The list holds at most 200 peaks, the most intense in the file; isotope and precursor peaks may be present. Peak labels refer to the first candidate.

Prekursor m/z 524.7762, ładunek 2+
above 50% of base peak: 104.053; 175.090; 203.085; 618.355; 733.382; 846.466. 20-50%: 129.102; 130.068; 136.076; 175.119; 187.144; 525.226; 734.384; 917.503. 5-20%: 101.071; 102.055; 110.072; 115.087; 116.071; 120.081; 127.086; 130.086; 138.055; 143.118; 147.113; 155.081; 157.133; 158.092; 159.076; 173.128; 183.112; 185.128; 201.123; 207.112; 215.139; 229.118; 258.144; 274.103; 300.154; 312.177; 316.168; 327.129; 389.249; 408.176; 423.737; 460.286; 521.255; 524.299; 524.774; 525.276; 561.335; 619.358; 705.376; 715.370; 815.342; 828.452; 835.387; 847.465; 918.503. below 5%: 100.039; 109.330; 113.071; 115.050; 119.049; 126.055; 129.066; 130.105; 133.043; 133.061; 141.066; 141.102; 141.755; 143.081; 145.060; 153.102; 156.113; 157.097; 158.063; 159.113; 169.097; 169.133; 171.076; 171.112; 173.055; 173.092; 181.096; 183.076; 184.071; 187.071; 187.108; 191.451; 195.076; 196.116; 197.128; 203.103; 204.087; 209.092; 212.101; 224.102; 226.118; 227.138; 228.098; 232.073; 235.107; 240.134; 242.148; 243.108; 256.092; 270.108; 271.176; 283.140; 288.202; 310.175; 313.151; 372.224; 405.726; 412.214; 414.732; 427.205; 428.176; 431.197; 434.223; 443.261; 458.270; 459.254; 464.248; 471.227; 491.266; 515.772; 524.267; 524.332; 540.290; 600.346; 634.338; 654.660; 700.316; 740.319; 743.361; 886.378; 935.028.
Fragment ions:
Imm-M	104.053
GT-H2O internal	141.066
DG-CO internal	145.060
TA-H2O internal	155.081
AL-CO internal	157.133
y1-NH3	158.092
GT internal	159.076
DG internal	173.055
TA internal	173.092
a2	175.090
y1	175.119
AL internal	185.128
TL-CO internal	187.144
TL-H2O internal	197.128
LD-CO internal	201.123
b2	203.085
b2 13C	204.087
TL internal	215.139
LD internal	229.118
DGT-H2O internal	256.092
y2-NH3	271.176
DGT internal	274.103
y2	288.202
ALD internal	300.154
b3	316.168
y3-NH3	372.224
y3	389.249
y8-H2O++	414.732
y8++	423.737
b4	431.197
y4-NH3	443.261
y9++	459.254
y4	460.286
p-H2O++	515.772
p++	524.774
p++ 13C	525.276
y5	561.335
y6-H2O	600.346
y6	618.355
y6 13C	619.358
y7-H2O	715.370
y7	733.382
y7 13C	734.384
y8-H2O	828.452
y8	846.466
y8 13C	847.465
y9	917.503
y9 13C	918.503
Sequences that fit:
1. MALDGTATLR, 99%
Mods: none | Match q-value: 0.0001 | Measured neutral mass: 1047.538 Da

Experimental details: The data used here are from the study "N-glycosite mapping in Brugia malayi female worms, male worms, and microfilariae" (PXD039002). Species of origin: Brugia malayi. Conditions of this sample: material: whole worms; time: adult male; treatment: PNGase F deglycosylation in 18O water; extract: total tryptic peptides (no enrichment). Digestion: trypsin. Data acquired on Q Exactive.